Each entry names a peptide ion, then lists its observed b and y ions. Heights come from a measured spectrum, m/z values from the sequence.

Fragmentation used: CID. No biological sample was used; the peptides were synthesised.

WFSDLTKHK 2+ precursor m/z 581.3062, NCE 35
mz[284.172]=16 "y2"
mz[334.155]=18 "b2"
mz[412.267]=4 "y3"
mz[414.732]=6 "y7^2"
mz[421.187]=6 "b3"
mz[488.267]=14 "y8^2"
mz[508.253]=6 "b8^2"
mz[513.314]=10 "y4"
mz[536.214]=10 "b4"
mz[626.398]=20 "y5"
mz[649.298]=6 "b5"
mz[741.425]=12 "y6"
mz[750.346]=6 "b6"
mz[828.457]=100 "y7"
mz[878.441]=18 "b7"
mz[975.526]=10 "y8"
mz[1015.500]=6 "b8"

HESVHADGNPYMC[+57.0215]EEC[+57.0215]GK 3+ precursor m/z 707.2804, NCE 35
mz[267.109]=7 "b2"
mz[295.638]=8 "b5^2"
mz[331.156]=4 "b6^2"
mz[364.165]=9 "y3"
mz[388.670]=14 "b7^2"
mz[391.644]=1 "y6^2"
mz[417.180]=8 "b8^2"
mz[453.209]=6 "b4"
mz[457.164]=6 "y7^2"
mz[474.202]=72 "b9^2"
mz[493.208]=10 "y4"
mz[522.728]=23 "b10^2"
mz[538.696]=2 "y8^2"
mz[587.222]=100 "y9^2"
mz[590.268]=50 "b5"
mz[604.260]=44 "b11^2"
mz[622.250]=13 "y5"
mz[644.244]=7 "y10^2"
mz[661.305]=14 "b6"
mz[669.780]=36 "b12^2"
mz[672.755]=4 "y11^2"
mz[749.796]=7 "b13^2"
mz[765.786]=15 "y13^2"
mz[776.332]=3 "b7"
mz[782.281]=49 "y6"
mz[814.317]=9 "b14^2"
mz[833.354]=5 "b8"
mz[834.316]=5 "y14^2"
mz[878.838]=14 "b15^2"
mz[883.850]=3 "y15^2"
mz[913.321]=68 "y7"
mz[927.366]=16 "y16^2"
mz[947.397]=53 "b9"
mz[958.853]=14 "b16^2"
mz[987.364]=6 "b17^2"
mz[991.888]=18 "y17^2"
mz[1076.385]=14 "y8"
mz[1173.437]=44 "y9"
mz[1207.513]=2 "b11"
mz[1287.480]=3 "y10"
mz[1338.553]=2 "b12"
mz[1344.502]=5 "y11"
mz[1459.529]=3 "y12"
mz[1530.566]=3 "y13"

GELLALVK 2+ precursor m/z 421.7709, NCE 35
mz[147.113]=5 "y1"
mz[187.071]=40 "b2"
mz[246.181]=5 "y2"
mz[272.197]=4 "y5^2"
mz[300.155]=21 "b3"
mz[328.739]=7 "y6^2"
mz[359.265]=6 "y3"
mz[413.239]=55 "b4"
mz[430.302]=18 "y4"
mz[484.277]=5 "b5"
mz[543.386]=43 "y5"
mz[597.361]=6 "b6"
mz[656.471]=100 "y6"
mz[696.429]=13 "b7"